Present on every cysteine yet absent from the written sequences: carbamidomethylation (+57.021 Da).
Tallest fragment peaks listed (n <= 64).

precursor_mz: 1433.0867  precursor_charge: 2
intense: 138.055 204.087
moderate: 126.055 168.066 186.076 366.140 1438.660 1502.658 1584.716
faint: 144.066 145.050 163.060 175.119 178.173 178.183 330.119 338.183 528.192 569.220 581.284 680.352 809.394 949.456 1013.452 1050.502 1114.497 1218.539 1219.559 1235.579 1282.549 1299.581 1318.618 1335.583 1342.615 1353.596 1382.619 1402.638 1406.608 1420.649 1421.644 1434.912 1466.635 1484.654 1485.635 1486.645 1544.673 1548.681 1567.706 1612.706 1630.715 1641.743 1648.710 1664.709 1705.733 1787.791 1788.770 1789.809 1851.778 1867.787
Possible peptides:
1) NATGM[Oxidation]EVGWYR with an N-glycan of about 1566 Da, composition not settled: 90%
Precursor neutral mass: 2864.159 Da
Marked peaks: 204.087 -> ox HexNAc, 138.055 -> ox HexNAc fragment, 168.066 -> ox HexNAc-2H2O, 186.076 -> ox HexNAc-H2O, 1502.658 -> Y1, 366.140 -> ox HexHexNAc, 1299.581 -> Y0, 1648.710 -> Y1+Fuc, 144.066 -> ox HexNAc fragment, 1705.733 -> Y2, 581.284 -> y4, 1114.497 -> y9, 680.352 -> y5, 1013.452 -> y8, 175.119 -> y1, 1867.787 -> Y3, 528.192 -> ox Hex2HexNAc, 338.183 -> y2, 1050.502 -> y9-CH4SO, 809.394 -> y6, 949.456 -> y8-CH4SO

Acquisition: Conditions of this sample: organism: Mus musculus; material: brain; treatment: sialidase. Proteins were subjected to digestion with trypsin. Recorded with HCD fragmentation (instrument: Orbitrap Fusion Lumos).